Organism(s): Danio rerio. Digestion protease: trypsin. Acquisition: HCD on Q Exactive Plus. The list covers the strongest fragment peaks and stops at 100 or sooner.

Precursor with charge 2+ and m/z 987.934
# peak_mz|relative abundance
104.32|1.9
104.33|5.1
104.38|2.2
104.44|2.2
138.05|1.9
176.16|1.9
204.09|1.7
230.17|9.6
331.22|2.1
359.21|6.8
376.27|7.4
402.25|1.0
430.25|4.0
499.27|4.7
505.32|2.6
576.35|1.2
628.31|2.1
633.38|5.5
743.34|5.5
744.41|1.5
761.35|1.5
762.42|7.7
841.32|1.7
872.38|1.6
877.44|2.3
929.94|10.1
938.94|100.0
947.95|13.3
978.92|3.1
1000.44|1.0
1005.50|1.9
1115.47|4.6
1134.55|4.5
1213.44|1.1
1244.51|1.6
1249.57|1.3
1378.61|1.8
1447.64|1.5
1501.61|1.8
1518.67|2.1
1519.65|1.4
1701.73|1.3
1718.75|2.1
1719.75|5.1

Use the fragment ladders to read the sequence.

The neutral mass calculated from the precursor m/z 987.934 and charge 2+ is 1973.853 Da.

y ions, from the C-terminus, starting at water plus a proton (19.018):
y1 376.27: +357.25 = K(+229.16)
y2 505.32: +129.05 = E
y3 576.35: +71.03 = A
y4 633.38: +57.03 = G
y5 762.42: +129.04 = E
y6 877.44: +115.02 = D
y7 1005.50: +128.06 = Q
y8 1134.55: +129.05 = E
y9 1249.57: +115.02 = D
y10 1378.61: +129.04 = E
Taking the last y ion from MH+ leaves 596.25 = a stretch of undetermined residues

The b ladder begins at 1.007 (a proton) and is read from the N-terminus:
b1 359.21: +358.20 = E with the terminal +229.16
b2 430.25: +71.04 = A
b ion 841.32: +411.07 = a stretch of undetermined residues
b ion 1213.44: +372.12 = a stretch of undetermined residues

The complement of y 1378.61 lies 167.01 from b 430.25: S(+79.97)

The match is [+229.1629]-EAS[+79.9663]EDEQDEGAEK[+229.1629] (calculated mass 1973.851 Da).

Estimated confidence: 99%
Fragment matches: precursor-H3PO4^2 = 938.94; whole tag = 230.17; y(5) = 762.42; y(1) = 376.27; b(1) = 359.21; y(4) = 633.38; b(5)-H3PO4 = 743.34; b(3)-H3PO4 = 499.27; b(8)-H3PO4 = 1115.47; y(8) = 1134.55; b(2) = 430.25; precursor-H2O^2 = 978.92; y(2) = 505.32; y(6) = 877.44; y(12)-H3PO4 = 1518.67; a(1) = 331.22; b(4)-H3PO4 = 628.31; y(7) = 1005.50; y(10) = 1378.61; b(12)-H3PO4 = 1501.61; b(5) = 841.32; b(9)-H3PO4 = 1244.51; b(6)-H3PO4 = 872.38; y(5)-H2O = 744.41; y(11)-H3PO4 = 1447.64; y(9) = 1249.57; y(3) = 576.35; b(8) = 1213.44; b(7)-H3PO4 = 1000.44; a(2) = 402.25